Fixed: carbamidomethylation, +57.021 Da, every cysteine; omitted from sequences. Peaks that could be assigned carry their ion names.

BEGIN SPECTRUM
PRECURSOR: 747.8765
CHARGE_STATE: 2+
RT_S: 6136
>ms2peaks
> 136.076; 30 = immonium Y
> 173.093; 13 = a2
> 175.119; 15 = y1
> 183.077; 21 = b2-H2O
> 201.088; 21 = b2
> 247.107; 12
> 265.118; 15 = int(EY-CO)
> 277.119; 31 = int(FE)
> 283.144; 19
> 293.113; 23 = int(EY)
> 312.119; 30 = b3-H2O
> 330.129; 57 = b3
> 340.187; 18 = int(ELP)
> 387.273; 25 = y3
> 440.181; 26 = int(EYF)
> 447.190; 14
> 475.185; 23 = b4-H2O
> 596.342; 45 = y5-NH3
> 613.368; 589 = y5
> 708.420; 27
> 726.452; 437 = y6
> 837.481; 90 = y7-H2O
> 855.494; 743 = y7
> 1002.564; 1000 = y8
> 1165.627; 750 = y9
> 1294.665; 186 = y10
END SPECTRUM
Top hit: EAEYFELPELVR (prob. 99%)
Elemental formula: C69H103N15O22 | Explained intensity: 98% | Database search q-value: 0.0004 | Organism: Homo sapiens | Neutral mass: 1493.738 Da

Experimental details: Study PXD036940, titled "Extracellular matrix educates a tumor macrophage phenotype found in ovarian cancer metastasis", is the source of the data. Derived from Homo sapiens. Experimental condition: clinical group: ovarian cancer metastasis; extract: ECM enrichment, urea solubilization, trypsin digest. Protein cleavage by trypsin. The experiment used Q Exactive as its mass spectrometer.